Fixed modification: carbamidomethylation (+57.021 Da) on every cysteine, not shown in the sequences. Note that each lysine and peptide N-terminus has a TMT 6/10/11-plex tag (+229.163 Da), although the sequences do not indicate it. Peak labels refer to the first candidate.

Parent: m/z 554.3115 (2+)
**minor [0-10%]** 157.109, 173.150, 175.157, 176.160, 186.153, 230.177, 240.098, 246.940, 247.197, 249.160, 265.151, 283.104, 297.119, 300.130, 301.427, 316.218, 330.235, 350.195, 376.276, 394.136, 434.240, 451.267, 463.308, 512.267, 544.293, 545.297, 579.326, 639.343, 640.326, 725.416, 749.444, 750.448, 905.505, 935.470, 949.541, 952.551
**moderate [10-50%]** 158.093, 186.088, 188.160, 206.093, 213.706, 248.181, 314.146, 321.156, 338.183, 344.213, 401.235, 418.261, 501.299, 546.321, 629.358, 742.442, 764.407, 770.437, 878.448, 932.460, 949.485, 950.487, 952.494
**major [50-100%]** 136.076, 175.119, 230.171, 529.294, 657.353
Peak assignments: 136.076 Imm-Y, 157.109 y1-H2O, 158.093 y1-NH3, 175.119 y1, 186.088 internal-GQ, 230.171 cleaved tag, 314.146 internal-GQQ, 316.218 a1, 321.156 y2-NH3, 338.183 y2, 344.213 b1, 401.235 b2, 434.240 y3-NH3, 451.267 y3, 501.299 a3, 512.267 b3-NH3, 529.294 b3, 579.326 y4, 629.358 a4, 639.343 b4-H2O, 640.326 b4-NH3, 657.353 b4, 742.442 a5, 764.407 y6, 770.437 b5
Possible peptides:
#1 NGQQLYR 99%
Mods: only the fixed ones
Formula: C45[13C]4H79N14[15N]O14
Calculated monoisotopic mass: 1106.6035 Da
Error: +4.4 ppm
Protein match: Protein EFR3 homolog A (Efr3a, Q8BG67)
Protein's organism: Mus musculus

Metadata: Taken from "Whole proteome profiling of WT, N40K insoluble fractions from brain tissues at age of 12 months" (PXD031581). The sample was sourced from Mus musculus. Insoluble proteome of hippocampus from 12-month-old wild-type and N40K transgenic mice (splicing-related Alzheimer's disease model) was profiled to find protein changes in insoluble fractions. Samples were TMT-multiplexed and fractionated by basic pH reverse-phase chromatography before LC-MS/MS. Recorded for this sample: run type: fraction series; material: hippocampus; time: 12 months of age; extract: RIPA-insoluble fraction (8 M urea, 2% SDS); tmt mix: wild type and N40K transgenic; fraction: 34. The peptides result from digestion with trypsin. MS instrument: Q Exactive HF | fragmentation: HCD.